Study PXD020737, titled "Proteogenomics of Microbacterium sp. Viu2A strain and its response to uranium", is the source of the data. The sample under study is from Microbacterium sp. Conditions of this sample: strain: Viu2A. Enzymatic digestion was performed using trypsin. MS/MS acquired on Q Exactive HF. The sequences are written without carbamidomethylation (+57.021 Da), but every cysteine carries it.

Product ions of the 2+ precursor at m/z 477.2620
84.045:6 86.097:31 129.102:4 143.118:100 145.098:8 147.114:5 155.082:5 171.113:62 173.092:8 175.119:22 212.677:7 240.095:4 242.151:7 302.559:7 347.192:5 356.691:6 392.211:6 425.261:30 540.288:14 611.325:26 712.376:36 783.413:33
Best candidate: GLATADHIR
Probability correct: 0.99
Calculated mass: 952.5090 Da | Matched intensity: 91% | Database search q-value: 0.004 | Protein: DNA-directed RNA polymerase subunit beta' (rpoC, A0AAJ5VCT3) | Position in protein: 13-21 | Stretches of unproven order: G1-L2, H7-I8
Fragment ions: 175.119 = y1, 425.261 = y3, 540.288 = y4, 611.325 = y5, 712.376 = y6, 356.691 = y6++, 783.413 = y7, 392.211 = y7++, 171.113 = b2, 242.151 = b3, 143.118 = a2, 145.098 = int(AT-CO), 155.082 = int(AT-H2O), 173.092 = int(AT), 86.097 = imm L/I